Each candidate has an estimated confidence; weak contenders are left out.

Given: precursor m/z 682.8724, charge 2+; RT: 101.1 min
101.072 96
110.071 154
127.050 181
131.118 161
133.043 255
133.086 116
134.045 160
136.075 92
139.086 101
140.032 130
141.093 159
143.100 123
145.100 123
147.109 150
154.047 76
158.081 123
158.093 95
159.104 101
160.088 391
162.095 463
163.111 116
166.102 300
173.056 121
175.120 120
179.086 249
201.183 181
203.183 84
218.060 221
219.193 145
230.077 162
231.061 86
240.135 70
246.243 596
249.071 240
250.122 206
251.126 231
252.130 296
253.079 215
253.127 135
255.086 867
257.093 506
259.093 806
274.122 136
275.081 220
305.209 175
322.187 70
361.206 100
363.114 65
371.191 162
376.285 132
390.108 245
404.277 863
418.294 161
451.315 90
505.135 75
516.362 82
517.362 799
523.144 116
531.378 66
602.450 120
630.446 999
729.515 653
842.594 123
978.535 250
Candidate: [iTRAQ8plex]-VLLVLC[Carbamidomethyl]GGDD (near certain, 99%)
PTMs: an iTRAQ 8-plex tag on the N-terminus and carbamidomethylation on C6
Chemical formula: C52[13C]7H101N14[15N]O19S
Mass error: -1.6 ppm
Intensity explained: 37%
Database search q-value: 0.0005
From protein: Annexin A4 (ANXA4, P09525)
Residues: 310-319
Order taken from the database: none
Peak identities:
m/z 630.446: b(3)
m/z 404.277: b(1)
m/z 517.362: b(2)
m/z 729.515: b(4)
m/z 133.043: immonium C(cam)
m/z 390.108: int(C[Carbamidomethyl]GGD)
m/z 249.071: y(2)
m/z 275.081: int(C[Carbamidomethyl]GG)
m/z 305.209: tag ion
m/z 230.077: int(GGD)
m/z 134.045: y(1)
m/z 376.285: a(1)
m/z 842.594: b(5)
m/z 602.450: a(3)
m/z 523.144: y(5)
m/z 231.061: y(2)-H2O
m/z 505.135: y(5)-H2O
m/z 363.114: y(4)

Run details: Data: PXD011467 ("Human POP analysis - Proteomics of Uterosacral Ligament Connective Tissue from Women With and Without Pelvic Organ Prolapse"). Sample origin: Homo sapiens. The proteins underwent trypsin digestion. The mass spectrometer was Q Exactive.